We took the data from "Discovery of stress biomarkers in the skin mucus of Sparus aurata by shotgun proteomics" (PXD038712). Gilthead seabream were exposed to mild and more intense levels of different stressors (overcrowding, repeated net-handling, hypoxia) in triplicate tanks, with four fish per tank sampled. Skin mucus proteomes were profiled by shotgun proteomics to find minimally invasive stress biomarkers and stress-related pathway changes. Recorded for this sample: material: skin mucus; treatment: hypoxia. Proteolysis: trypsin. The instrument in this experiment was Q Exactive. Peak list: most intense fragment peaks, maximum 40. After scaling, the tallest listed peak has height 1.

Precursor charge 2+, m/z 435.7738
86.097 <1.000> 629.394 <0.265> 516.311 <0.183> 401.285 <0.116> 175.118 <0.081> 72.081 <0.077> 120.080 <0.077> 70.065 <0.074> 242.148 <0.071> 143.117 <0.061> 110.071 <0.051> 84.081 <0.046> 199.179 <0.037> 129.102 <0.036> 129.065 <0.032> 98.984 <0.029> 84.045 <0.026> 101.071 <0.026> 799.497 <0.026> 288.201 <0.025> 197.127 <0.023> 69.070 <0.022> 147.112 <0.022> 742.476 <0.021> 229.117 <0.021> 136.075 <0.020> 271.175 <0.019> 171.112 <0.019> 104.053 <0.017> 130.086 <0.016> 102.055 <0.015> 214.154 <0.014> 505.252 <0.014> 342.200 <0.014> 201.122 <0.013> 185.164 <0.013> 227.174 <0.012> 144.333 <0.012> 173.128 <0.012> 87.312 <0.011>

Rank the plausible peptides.
* AGILDLLR, probability 99%

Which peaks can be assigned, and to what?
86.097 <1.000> [L/I immonium] 629.394 <0.265> [y5] 516.311 <0.183> [y4] 401.285 <0.116> [y3] 175.118 <0.081> [y1] 72.081 <0.077> [unassigned] 120.080 <0.077> [unassigned] 70.065 <0.074> [unassigned] 242.148 <0.071> [b3] 143.117 <0.061> [internal-GI-28] 110.071 <0.051> [unassigned] 84.081 <0.046> [unassigned] 199.179 <0.037> [internal-IL-28] 129.102 <0.036> [unassigned] 129.065 <0.032> [b2] 98.984 <0.029> [unassigned] 84.045 <0.026> [unassigned] 101.071 <0.026> [a2] 799.497 <0.026> [y7] 288.201 <0.025> [y2] 197.127 <0.023> [unassigned] 69.070 <0.022> [unassigned] 147.112 <0.022> [unassigned] 742.476 <0.021> [y6] 229.117 <0.021> [internal-LD] 136.075 <0.020> [unassigned] 271.175 <0.019> [y2-17] 171.112 <0.019> [internal-GI] 104.053 <0.017> [unassigned] 130.086 <0.016> [unassigned] 102.055 <0.015> [unassigned] 214.154 <0.014> [a3] 505.252 <0.014> [unassigned] 342.200 <0.014> [internal-ILD] 201.122 <0.013> [internal-LD-28] 185.164 <0.013> [unassigned] 227.174 <0.012> [internal-IL] 144.333 <0.012> [unassigned] 173.128 <0.012> [unassigned] 87.312 <0.011> [unassigned]